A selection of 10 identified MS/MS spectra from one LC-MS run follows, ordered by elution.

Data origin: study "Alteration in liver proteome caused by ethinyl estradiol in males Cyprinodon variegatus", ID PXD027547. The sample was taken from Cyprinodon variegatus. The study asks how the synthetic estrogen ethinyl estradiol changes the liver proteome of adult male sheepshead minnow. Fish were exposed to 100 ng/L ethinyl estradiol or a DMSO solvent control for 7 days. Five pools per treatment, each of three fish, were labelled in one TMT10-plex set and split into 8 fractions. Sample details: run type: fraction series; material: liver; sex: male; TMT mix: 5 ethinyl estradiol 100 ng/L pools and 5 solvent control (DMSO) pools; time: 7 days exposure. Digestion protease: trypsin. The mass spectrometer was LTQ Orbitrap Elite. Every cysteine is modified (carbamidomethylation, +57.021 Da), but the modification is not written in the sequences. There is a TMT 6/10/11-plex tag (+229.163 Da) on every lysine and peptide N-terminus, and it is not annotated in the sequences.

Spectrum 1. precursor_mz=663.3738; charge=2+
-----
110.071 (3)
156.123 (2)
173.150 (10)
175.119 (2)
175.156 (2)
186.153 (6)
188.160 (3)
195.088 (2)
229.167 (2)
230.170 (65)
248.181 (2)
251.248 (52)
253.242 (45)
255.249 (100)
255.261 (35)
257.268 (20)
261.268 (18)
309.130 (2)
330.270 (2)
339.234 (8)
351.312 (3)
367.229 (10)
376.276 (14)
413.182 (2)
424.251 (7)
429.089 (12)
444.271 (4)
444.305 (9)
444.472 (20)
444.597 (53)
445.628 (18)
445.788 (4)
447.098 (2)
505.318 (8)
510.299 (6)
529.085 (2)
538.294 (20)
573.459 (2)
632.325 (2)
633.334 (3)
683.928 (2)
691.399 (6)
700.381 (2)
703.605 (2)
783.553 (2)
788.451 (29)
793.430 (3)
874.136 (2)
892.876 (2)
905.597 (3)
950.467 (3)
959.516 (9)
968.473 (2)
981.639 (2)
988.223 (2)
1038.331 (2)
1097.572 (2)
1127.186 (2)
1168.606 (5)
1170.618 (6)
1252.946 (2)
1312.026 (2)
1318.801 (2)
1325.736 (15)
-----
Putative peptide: HGNPWEK (99%)
PTMs: only the fixed ones | Calculated monoisotopic mass: 1324.7294 Da | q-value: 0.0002 | Residues whose order the peaks leave open: none
Explained peaks:
| m/z | ion |
|---|---|
| 376.276 | y1 |
| 505.318 | y2 |
| 691.399 | y3 |
| 788.451 | y4 |
| 959.516 | y6 |
| 367.229 | b1 |
| 424.251 | b2 |
| 538.294 | b3 |
| 950.467 | b6 |
| 339.234 | a1 |
| 510.299 | a3 |
| 1325.736 | precursor |
| 110.071 | H immonium |
| 230.170 | tag ion |

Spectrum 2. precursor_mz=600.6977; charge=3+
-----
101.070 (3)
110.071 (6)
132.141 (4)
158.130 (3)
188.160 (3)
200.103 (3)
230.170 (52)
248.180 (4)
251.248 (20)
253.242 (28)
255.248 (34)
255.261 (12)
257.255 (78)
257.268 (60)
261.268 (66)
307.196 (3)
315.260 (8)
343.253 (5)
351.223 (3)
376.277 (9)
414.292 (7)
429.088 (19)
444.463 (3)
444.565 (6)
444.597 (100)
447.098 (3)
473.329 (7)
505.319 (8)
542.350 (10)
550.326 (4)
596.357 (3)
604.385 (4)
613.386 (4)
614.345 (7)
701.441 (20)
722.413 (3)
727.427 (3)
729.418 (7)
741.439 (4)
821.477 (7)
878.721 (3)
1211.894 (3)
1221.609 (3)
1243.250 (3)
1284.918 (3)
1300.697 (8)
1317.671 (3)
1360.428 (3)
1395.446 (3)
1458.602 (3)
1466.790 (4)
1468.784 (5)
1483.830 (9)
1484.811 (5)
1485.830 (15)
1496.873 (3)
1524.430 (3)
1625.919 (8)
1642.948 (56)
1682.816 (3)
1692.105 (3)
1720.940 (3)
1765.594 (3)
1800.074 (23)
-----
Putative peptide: IAQAQTTRPVEK (90%)
PTMs: only the fixed ones | Calculated monoisotopic mass: 1799.0671 Da | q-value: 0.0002 | Residues whose order the peaks leave open: T6-R8
Explained peaks:
| m/z | ion |
|---|---|
| 376.277 | y1 |
| 505.319 | y2 |
| 604.385 | y3 |
| 701.441 | y4 |
| 351.223 | y4²⁺ |
| 729.418 | y11²⁺ |
| 343.253 | b1 |
| 414.292 | b2 |
| 542.350 | b3 |
| 613.386 | b4 |
| 741.439 | b5 |
| 550.326 | b8²⁺ |
| 596.357 | b4-NH3 |
| 315.260 | a1 |
| 1800.074 | precursor |
| 101.070 | Q immonium |
| 230.170 | tag ion |

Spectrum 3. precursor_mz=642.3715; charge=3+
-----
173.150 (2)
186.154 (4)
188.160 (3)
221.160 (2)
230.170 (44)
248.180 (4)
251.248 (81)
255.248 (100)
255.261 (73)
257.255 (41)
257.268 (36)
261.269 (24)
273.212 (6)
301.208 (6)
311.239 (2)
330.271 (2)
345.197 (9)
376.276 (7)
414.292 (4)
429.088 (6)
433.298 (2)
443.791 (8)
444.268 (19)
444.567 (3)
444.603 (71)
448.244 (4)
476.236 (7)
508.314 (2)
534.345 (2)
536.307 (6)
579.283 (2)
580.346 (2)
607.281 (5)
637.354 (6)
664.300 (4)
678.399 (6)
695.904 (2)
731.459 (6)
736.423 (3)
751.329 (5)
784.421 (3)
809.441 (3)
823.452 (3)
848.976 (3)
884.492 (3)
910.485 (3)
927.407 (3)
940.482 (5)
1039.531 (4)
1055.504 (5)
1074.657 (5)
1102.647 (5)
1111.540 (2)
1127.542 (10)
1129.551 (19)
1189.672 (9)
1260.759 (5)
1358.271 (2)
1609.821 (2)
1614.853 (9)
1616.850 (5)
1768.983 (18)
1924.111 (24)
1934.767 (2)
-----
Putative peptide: ALKDESSVTCK (90%)
PTMs: only the fixed ones | Calculated monoisotopic mass: 1924.0908 Da | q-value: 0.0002 | Residues whose order the peaks leave open: K3-D4
Explained peaks:
| m/z | ion |
|---|---|
| 376.276 | y1 |
| 536.307 | y2 |
| 637.354 | y3 |
| 736.423 | y4 |
| 823.452 | y5 |
| 910.485 | y6 |
| 1039.531 | y7 |
| 301.208 | b1 |
| 414.292 | b2 |
| 443.791 | b4²⁺ |
| 508.314 | b5²⁺ |
| 1102.647 | b6 |
| 273.212 | a1 |
| 1074.657 | a6 |
| 230.170 | tag ion |
Probably co-isolated: DMMGSTGK (2+), giving y2 433.298, b2 476.236, y3 534.345, b3 607.281, b4 664.300, y5 678.399, b5 751.329, y6 809.441, y7 940.482

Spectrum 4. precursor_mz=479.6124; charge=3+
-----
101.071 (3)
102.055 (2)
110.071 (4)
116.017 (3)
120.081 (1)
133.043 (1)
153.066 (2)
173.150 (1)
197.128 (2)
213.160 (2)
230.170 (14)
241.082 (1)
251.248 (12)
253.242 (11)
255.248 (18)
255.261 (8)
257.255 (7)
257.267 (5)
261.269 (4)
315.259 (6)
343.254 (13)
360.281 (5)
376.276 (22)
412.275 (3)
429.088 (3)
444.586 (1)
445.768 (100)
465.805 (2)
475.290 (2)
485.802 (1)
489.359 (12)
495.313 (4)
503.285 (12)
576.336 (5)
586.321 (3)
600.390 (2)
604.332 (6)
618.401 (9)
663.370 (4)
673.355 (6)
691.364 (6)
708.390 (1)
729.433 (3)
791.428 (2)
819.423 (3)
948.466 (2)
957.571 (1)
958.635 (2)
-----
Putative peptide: LCTSQEIK (99%)
PTMs: only the fixed ones | Calculated monoisotopic mass: 1435.8110 Da | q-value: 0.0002 | Residues whose order the peaks leave open: none
Explained peaks:
| m/z | ion |
|---|---|
| 376.276 | y1 |
| 489.359 | y2 |
| 618.401 | y3 |
| 343.254 | b1 |
| 503.285 | b2 |
| 604.332 | b3 |
| 691.364 | b4 |
| 819.423 | b5 |
| 948.466 | b6 |
| 600.390 | y3-H2O |
| 729.433 | y4-NH3 |
| 586.321 | b3-H2O |
| 673.355 | b4-H2O |
| 315.259 | a1 |
| 475.290 | a2 |
| 576.336 | a3 |
| 663.370 | a4 |
| 791.428 | a5 |
| 101.071 | Q immonium |
| 102.055 | E immonium |
| 133.043 | C(cam) immonium |
| 230.170 | tag ion |

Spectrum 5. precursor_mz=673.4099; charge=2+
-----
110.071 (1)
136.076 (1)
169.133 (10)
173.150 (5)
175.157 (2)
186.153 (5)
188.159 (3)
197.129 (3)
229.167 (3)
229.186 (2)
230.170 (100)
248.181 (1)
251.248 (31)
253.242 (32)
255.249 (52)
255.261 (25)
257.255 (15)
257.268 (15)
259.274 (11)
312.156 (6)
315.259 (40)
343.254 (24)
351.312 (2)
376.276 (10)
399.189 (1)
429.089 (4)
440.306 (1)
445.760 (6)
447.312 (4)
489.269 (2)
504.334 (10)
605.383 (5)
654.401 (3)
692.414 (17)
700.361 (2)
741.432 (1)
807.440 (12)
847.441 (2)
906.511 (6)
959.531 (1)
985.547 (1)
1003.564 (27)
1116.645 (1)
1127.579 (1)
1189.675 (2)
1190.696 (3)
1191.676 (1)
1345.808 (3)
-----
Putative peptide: IPVDSTGAK (99%)
PTMs: only the fixed ones | Calculated monoisotopic mass: 1344.8019 Da | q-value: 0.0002 | Residues whose order the peaks leave open: none
Explained peaks:
| m/z | ion |
|---|---|
| 376.276 | y1 |
| 447.312 | y2 |
| 504.334 | y3 |
| 605.383 | y4 |
| 692.414 | y5 |
| 807.440 | y6 |
| 906.511 | y7 |
| 1003.564 | y8 |
| 343.254 | b1 |
| 440.306 | b2 |
| 654.401 | b4 |
| 741.432 | b5 |
| 985.547 | y8-H2O |
| 315.259 | a1 |
| 1345.808 | precursor |
| 312.156 | internal-PVD |
| 399.189 | internal-PVDS |
| 230.170 | tag ion |

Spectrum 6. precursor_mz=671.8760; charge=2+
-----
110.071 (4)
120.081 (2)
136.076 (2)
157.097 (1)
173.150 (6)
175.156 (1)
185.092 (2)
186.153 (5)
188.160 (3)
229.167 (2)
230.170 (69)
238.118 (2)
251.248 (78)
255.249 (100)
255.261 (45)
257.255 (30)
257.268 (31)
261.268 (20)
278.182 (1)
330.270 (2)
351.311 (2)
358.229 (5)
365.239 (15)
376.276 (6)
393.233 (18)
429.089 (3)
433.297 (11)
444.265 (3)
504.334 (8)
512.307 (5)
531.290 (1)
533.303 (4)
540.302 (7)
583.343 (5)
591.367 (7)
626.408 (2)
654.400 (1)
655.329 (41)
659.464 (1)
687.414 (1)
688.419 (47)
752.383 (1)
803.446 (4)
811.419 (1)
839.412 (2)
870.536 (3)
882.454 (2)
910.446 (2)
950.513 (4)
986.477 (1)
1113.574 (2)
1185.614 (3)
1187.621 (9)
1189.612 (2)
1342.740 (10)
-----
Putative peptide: YFDPSAGK (99%)
PTMs: only the fixed ones | Calculated monoisotopic mass: 1341.7334 Da | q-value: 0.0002 | Residues whose order the peaks leave open: none
Explained peaks:
| m/z | ion |
|---|---|
| 376.276 | y1 |
| 433.297 | y2 |
| 504.334 | y3 |
| 591.367 | y4 |
| 688.419 | y5 |
| 803.446 | y6 |
| 950.513 | y7 |
| 393.233 | b1 |
| 540.302 | b2 |
| 655.329 | b3 |
| 752.383 | b4 |
| 839.412 | b5 |
| 910.446 | b6 |
| 365.239 | a1 |
| 512.307 | a2 |
| 811.419 | a5 |
| 882.454 | a6 |
| 1342.740 | precursor |
| 120.081 | F immonium |
| 136.076 | Y immonium |
| 230.170 | tag ion |

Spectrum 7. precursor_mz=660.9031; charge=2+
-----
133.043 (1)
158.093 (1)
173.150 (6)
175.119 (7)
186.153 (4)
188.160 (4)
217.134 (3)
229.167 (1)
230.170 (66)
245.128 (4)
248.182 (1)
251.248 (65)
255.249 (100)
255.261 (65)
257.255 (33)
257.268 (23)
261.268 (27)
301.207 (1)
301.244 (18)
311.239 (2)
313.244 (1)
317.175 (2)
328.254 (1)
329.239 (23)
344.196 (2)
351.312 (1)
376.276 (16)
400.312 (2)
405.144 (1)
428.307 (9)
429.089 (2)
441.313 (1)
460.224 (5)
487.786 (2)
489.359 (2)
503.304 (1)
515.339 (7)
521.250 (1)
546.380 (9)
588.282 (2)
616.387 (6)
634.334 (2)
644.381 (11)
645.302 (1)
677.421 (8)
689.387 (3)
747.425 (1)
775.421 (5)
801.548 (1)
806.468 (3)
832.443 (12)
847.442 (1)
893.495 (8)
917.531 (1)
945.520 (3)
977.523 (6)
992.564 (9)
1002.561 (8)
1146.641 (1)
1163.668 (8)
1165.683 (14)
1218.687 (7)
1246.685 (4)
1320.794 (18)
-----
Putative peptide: VVSEMGIK (99%)
PTMs: only the fixed ones | Calculated monoisotopic mass: 1319.7889 Da | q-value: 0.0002 | Residues whose order the peaks leave open: none
Explained peaks:
| m/z | ion |
|---|---|
| 376.276 | y1 |
| 489.359 | y2 |
| 546.380 | y3 |
| 677.421 | y4 |
| 806.468 | y5 |
| 893.495 | y6 |
| 992.564 | y7 |
| 329.239 | b1 |
| 428.307 | b2 |
| 515.339 | b3 |
| 644.381 | b4 |
| 775.421 | b5 |
| 832.443 | b6 |
| 945.520 | b7 |
| 301.244 | a1 |
| 400.312 | a2 |
| 616.387 | a4 |
| 747.425 | a5 |
| 917.531 | a7 |
| 1320.794 | precursor |
| 405.144 | internal-SEMG |
| 230.170 | tag ion |
Probably co-isolated: DDQGKPFVLSCVR (3+), giving y1 175.119, b2 460.224, y4 521.250, b3 588.282, y5 634.334, b4 645.302, y8 977.523, b5 1002.561, b7 1246.685

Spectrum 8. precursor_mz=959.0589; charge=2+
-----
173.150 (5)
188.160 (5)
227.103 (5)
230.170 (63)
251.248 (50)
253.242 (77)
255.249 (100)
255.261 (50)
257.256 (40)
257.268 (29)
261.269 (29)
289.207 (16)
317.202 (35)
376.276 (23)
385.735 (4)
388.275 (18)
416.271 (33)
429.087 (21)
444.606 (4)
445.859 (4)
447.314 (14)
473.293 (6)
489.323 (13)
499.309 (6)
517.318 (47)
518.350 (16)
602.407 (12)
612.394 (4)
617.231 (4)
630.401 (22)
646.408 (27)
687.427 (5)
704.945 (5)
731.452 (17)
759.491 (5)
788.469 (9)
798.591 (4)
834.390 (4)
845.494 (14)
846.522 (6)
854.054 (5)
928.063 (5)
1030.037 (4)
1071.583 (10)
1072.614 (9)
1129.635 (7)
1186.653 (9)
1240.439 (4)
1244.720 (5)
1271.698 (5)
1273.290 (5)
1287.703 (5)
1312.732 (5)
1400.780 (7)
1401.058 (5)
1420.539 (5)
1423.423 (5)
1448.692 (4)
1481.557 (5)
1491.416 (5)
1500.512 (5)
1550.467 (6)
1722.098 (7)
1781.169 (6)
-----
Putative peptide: SVTLTGGPESIQAAK (99%)
PTMs: only the fixed ones | Calculated monoisotopic mass: 1916.0984 Da | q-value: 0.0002 | Residues whose order the peaks leave open: P8-E9
Explained peaks:
| m/z | ion |
|---|---|
| 376.276 | y1 |
| 447.314 | y2 |
| 518.350 | y3 |
| 646.408 | y4 |
| 759.491 | y5 |
| 846.522 | y6 |
| 1072.614 | y8 |
| 1129.635 | y9 |
| 1186.653 | y10 |
| 1287.703 | y11 |
| 1400.780 | y12 |
| 317.202 | b1 |
| 416.271 | b2 |
| 517.318 | b3 |
| 630.401 | b4 |
| 731.452 | b5 |
| 788.469 | b6 |
| 845.494 | b7 |
| 1071.583 | b9 |
| 1271.698 | b11 |
| 499.309 | b3-H2O |
| 612.394 | b4-H2O |
| 289.207 | a1 |
| 388.275 | a2 |
| 489.323 | a3 |
| 602.407 | a4 |
| 230.170 | tag ion |

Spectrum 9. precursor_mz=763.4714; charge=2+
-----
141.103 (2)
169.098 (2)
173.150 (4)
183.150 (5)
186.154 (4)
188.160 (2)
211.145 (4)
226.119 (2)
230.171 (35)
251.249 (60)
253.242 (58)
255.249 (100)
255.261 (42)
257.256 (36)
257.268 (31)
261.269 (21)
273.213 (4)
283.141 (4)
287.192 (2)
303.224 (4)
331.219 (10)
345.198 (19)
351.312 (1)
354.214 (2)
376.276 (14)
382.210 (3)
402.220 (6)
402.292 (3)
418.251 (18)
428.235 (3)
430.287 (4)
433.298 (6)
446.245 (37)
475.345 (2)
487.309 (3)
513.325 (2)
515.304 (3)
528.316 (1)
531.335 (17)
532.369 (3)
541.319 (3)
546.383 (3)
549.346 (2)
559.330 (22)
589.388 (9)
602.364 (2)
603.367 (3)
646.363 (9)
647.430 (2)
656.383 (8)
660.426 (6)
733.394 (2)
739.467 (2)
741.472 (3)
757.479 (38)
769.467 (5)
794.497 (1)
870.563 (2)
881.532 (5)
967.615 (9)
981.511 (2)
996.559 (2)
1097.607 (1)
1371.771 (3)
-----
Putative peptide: DTIPIPAGGVK (99%)
PTMs: only the fixed ones | Calculated monoisotopic mass: 1524.9281 Da | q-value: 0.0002 | Residues whose order the peaks leave open: none
Explained peaks:
| m/z | ion |
|---|---|
| 376.276 | y1 |
| 475.345 | y2 |
| 532.369 | y3 |
| 589.388 | y4 |
| 660.426 | y5 |
| 757.479 | y6 |
| 870.563 | y7 |
| 967.615 | y8 |
| 345.198 | b1 |
| 446.245 | b2 |
| 559.330 | b3 |
| 656.383 | b4 |
| 769.467 | b5 |
| 428.235 | b2-H2O |
| 541.319 | b3-H2O |
| 418.251 | a2 |
| 531.335 | a3 |
| 741.472 | a5 |
| 226.119 | internal-PAG |
| 283.141 | internal-PAGG |
| 382.210 | internal-PAGGV |
| 230.171 | tag ion |

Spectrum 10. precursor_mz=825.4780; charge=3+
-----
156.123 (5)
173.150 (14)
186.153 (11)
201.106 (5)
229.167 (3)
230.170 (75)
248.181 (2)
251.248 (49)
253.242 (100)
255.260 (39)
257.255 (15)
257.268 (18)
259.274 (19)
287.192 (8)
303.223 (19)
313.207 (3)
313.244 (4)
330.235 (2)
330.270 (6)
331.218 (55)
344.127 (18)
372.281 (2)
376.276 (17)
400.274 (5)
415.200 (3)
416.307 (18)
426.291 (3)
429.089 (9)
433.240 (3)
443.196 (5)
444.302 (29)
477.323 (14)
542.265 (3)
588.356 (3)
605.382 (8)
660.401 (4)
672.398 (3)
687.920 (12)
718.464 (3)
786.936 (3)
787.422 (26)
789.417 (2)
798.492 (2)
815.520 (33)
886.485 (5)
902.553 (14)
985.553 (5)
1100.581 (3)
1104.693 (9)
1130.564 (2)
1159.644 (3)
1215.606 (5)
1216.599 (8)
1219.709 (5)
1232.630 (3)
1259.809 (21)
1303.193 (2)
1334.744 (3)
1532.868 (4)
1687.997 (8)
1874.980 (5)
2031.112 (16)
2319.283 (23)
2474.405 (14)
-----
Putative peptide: TLPMDVVDDKSPLQTK (99%)
PTMs: only the fixed ones | Calculated monoisotopic mass: 2473.4070 Da | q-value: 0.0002 | Residues whose order the peaks leave open: P3-M4
Explained peaks:
| m/z | ion |
|---|---|
| 376.276 | y1 |
| 477.323 | y2 |
| 605.382 | y3 |
| 718.464 | y4 |
| 815.520 | y5 |
| 902.553 | y6 |
| 1259.809 | y7 |
| 687.920 | y8²⁺ |
| 1687.997 | y11 |
| 2031.112 | y14 |
| 331.218 | b1 |
| 444.302 | b2 |
| 672.398 | b4 |
| 787.422 | b5 |
| 886.485 | b6 |
| 985.553 | b7 |
| 1100.581 | b8 |
| 1215.606 | b9 |
| 786.936 | b10²⁺ |
| 588.356 | y3-NH3 |
| 798.492 | y5-NH3 |
| 426.291 | b2-H2O |
| 303.223 | a1 |
| 416.307 | a2 |
| 2474.405 | precursor |
| 344.127 | internal-PMD |
| 443.196 | internal-PMDV |
| 542.265 | internal-PMDVV |
| 230.170 | tag ion |